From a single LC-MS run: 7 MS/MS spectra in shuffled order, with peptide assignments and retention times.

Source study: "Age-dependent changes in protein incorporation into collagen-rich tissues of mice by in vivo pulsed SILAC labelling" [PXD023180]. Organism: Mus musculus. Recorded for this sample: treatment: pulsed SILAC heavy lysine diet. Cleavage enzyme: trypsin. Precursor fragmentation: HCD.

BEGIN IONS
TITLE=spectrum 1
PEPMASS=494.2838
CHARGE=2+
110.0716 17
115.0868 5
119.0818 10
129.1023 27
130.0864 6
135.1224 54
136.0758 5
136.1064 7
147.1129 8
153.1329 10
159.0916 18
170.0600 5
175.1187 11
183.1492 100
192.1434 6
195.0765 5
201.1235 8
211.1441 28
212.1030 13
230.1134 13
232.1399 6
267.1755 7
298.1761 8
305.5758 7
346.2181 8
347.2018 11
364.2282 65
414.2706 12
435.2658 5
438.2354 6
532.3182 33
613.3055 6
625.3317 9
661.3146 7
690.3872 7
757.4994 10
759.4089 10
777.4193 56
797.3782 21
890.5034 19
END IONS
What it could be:
* PLSGTPAPNK[Label:13C(6)] (0.99)
Identified fragments: 135.12 y1-H2O | 136.11 y1-NH3 | 153.13 y1 | 183.15 a2 | 201.12 LS internal | 211.14 b2 | 212.10 PN internal | 267.18 y2 | 298.18 b3 | 346.22 y3-H2O | 347.20 y3-NH3 | 364.23 y3 | 435.27 y4 | 438.24 b5-H2O | 532.32 y5 | 690.39 y7 | 759.41 y8-H2O | 777.42 y8 | 890.50 y9
Elution time: 24.0 minutes

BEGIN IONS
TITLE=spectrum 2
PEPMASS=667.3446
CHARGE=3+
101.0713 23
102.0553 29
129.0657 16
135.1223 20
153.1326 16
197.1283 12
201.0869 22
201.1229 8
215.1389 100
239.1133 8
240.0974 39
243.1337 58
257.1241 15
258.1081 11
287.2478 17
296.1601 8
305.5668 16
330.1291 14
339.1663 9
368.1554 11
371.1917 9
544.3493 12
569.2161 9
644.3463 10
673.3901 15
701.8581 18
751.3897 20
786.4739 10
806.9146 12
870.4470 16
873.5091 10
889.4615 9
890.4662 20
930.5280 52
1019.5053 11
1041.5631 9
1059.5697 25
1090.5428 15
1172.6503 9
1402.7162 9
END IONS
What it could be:
* LEQQVDDLEGSLEQEK[Label:13C(6)]K[Label:13C(6)] (0.99)
Identified fragments: 101.07 imm. Q | 102.06 imm. E | 135.12 y1-H2O | 153.13 y1 | 201.12 SL internal | 215.14 a2 | 240.10 EQ-H2O internal | 243.13 b2 | 257.12 QQ internal | 258.11 EQ internal | 287.25 y2 | 330.13 VDD internal | 371.19 b3 | 544.35 y4 | 644.35 y11++ | 673.39 y5 | 701.86 y12++ | 751.39 y13++ | 786.47 y6 | 806.91 y14-NH3++ | 870.45 y15-H2O++ | 873.51 y7 | 930.53 y8 | 1041.56 y9-H2O | 1059.57 y9 | 1172.65 y10 | 1402.72 y12
Elution time: 40.0 minutes

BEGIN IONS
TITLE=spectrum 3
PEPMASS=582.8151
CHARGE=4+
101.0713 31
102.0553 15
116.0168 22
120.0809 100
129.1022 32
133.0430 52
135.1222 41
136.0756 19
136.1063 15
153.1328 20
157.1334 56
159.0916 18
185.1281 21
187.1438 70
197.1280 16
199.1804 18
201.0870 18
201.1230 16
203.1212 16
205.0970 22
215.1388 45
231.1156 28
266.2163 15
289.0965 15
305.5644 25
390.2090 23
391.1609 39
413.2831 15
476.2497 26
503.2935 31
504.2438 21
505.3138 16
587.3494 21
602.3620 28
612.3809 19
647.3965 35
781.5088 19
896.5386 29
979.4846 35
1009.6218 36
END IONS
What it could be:
* FGADIC[Carbamidomethyl]QAELTIIDK[Label:13C(6)]PHFIK[Label:13C(6)] (0.99)
Identified fragments: 101.07 imm. Q | 102.06 imm. E | 120.08 imm. F | 133.04 imm. C(cam) | 135.12 y1-H2O | 136.11 y1-NH3 | 153.13 y1 | 205.10 b2 | 266.22 y2 | 391.16 b4 | 413.28 y3 | 476.25 a5 | 504.24 b5 | 505.31 y8++ | 612.38 y10++ | 647.40 y5 | 781.51 y6 | 896.54 y7 | 1009.62 y8
Elution time: 51.6 minutes

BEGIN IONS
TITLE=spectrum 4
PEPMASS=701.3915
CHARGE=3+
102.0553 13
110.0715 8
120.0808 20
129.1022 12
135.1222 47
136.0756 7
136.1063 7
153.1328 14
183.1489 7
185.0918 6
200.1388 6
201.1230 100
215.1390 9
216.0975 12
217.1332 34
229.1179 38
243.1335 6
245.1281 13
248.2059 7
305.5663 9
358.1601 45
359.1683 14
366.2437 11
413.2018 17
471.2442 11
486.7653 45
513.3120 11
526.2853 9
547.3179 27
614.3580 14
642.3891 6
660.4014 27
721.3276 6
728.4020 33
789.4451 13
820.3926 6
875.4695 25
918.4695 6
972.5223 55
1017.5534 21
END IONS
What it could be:
* DIEIK[Label:13C(6)]PSVELPFNTFNVK[Label:13C(6)] (0.99)
Identified fragments: 102.06 imm. E | 120.08 imm. F | 135.12 y1-H2O | 136.11 y1-NH3 | 153.13 y1 | 185.09 PS internal | 201.12 a2 | 215.14 IE-CO internal | 216.10 NT internal | 217.13 PF-CO internal | 229.12 b2 | 243.13 IE internal | 245.13 PF internal | 248.21 IK[Label:13C(6)] internal | 358.16 b3 | 359.17 PFN internal | 366.24 y3 | 413.20 PSVE internal | 471.24 b4 | 486.77 y8++ | 513.31 y4 | 526.29 PSVEL internal | 614.36 y5 | 721.33 PFNTFN internal | 728.40 y6 | 789.45 b7 | 875.47 y7 | 972.52 y8 | 1017.55 b9
Elution time: 60.4 minutes

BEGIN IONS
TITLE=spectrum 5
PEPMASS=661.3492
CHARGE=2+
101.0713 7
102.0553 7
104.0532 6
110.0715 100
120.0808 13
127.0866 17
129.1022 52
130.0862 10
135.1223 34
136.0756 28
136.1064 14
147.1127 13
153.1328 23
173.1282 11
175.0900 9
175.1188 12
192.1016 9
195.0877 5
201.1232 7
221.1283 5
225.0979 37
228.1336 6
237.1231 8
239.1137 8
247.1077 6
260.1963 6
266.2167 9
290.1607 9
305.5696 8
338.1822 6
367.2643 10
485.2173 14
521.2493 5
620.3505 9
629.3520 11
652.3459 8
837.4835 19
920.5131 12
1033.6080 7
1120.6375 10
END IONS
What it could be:
* HSLM[Oxidation]PMLETLK[Label:13C(6)] (0.99)
Identified fragments: 102.06 imm. E | 104.05 imm. M | 110.07 imm. H | 135.12 y1-H2O | 136.11 y1-NH3 | 153.13 y1 | 173.13 SL-CO internal | 201.12 SL internal | 225.10 b2 | 266.22 y2 | 338.18 b3 | 367.26 y3 | 485.22 b4 | 629.35 p-CH4SO++ | 652.35 p-H2O++ | 837.48 y7 | 1033.61 y9-CH4SO | 1120.64 y10-CH4SO
Elution time: 38.3 minutes

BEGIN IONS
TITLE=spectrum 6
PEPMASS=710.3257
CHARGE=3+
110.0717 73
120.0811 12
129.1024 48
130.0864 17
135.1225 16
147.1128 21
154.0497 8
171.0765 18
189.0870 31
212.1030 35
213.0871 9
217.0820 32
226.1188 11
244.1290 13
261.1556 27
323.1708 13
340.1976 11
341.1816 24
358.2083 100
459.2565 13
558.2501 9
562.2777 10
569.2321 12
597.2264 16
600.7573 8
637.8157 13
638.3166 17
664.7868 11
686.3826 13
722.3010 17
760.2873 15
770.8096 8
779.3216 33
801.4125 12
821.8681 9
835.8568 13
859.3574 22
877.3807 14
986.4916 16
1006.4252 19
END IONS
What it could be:
* SEENHYVFHGQN[Deamidated]NLTPNK (0.98)
Identified fragments: 110.07 imm. H | 120.08 imm. F | 129.10 y1-H2O | 130.09 y1-NH3 | 147.11 y1 | 189.09 a2 | 212.10 PN internal | 217.08 b2 | 244.13 y2-NH3 | 261.16 y2 | 340.20 y3-H2O | 341.18 y3-NH3 | 358.21 y3 | 459.26 y4 | 562.28 y10++ | 569.23 a5 | 597.23 b5 | 600.76 b10++ | 664.79 b11++ | 686.38 y6 | 722.30 b12++ | 760.29 b6 | 770.81 b13-NH3++ | 779.32 b13++ | 801.41 y7 | 835.86 b14++ | 859.36 b7 | 877.38 b15-H2O++ | 986.49 y9 | 1006.43 b8
Elution time: 30.7 minutes

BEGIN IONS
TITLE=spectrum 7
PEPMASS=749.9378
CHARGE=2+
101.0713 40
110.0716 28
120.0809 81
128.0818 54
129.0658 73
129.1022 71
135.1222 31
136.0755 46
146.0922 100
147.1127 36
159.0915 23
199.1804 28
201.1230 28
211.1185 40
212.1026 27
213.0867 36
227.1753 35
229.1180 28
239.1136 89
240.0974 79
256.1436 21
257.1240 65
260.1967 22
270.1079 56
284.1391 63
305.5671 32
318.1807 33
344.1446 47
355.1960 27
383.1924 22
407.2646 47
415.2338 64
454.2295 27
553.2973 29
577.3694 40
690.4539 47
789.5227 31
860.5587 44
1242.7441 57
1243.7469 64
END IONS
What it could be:
* QQPDGLAVLGIFLK (0.99)
Identified fragments: 101.07 a1 | 120.08 imm. F | 129.10 y1-H2O | 147.11 y1 | 239.11 b2-H2O | 240.10 b2-NH3 | 257.12 b2 | 260.20 y2 | 270.11 PDG internal | 318.18 GIF internal | 383.19 PDGL internal | 407.26 y3 | 454.23 PDGLA internal | 553.30 PDGLAV internal | 577.37 y5 | 690.45 y6 | 789.52 y7 | 860.56 y8 | 1242.74 y12 | 1243.75 y12 iso1
Elution time: 70.9 minutes